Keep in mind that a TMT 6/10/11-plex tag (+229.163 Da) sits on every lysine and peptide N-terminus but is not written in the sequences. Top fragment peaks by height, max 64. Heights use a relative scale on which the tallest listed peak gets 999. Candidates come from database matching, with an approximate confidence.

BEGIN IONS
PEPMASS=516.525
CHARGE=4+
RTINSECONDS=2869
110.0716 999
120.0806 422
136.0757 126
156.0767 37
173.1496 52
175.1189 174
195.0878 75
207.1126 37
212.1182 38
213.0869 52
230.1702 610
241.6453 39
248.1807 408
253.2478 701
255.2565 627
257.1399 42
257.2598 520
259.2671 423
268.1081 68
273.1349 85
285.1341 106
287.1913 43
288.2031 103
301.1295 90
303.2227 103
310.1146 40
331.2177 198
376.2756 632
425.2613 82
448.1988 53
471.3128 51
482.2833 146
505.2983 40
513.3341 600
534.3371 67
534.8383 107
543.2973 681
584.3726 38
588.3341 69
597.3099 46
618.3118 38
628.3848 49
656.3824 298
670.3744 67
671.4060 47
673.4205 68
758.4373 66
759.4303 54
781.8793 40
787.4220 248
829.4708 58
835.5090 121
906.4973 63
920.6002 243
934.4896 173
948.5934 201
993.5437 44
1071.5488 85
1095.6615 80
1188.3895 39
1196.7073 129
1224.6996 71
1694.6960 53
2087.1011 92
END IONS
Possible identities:
- TPDLMFHYASSAHK, almost certain, 99%
Modifications: only the fixed ones
Molecular formula: C88[13C]8H145N21[15N]2O25S
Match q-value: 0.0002
Source protein: phosphoribosylaminoimidazole carboxylase (KIW84_063914, A0A9D4W8V5)
Protein positions: 505-518
Organism: Pisum sativum
Precursor neutral mass: 2062.071 Da
Residues whose order the peaks leave open: P2-D3
Fragment matches:
* 110.0716 = H immonium
* 120.0806 = F immonium
* 136.0757 = Y immonium
* 213.0869 = internal PD
* 230.1702 = whole tag
* 257.1399 = internal FH-CO
* 273.1349 = internal HY-CO
* 285.1341 = internal FH
* 301.1295 = internal HY
* 303.2227 = a_1
* 331.2177 = b_1
* 376.2756 = y_1
* 448.1988 = internal FHY
* 513.3341 = y_2
* 543.2973 = b_3
* 584.3726 = y_3
* 628.3848 = a_4
* 656.3824 = b_4
* 671.4060 = y_4
* 758.4373 = y_5
* 759.4303 = a_5
* 787.4220 = b_5
* 829.4708 = y_6
* 906.4973 = a_6
* 934.4896 = b_6
* 1071.5488 = b_7

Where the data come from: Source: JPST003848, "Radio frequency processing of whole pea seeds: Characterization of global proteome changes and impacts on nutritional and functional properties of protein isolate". The sample material stems from Lathyrus oleraceus subsp. oleraceus. Recorded for this sample: material: seed protein isolate. Cleavage enzyme: trypsin. The instrument used was Q Exactive.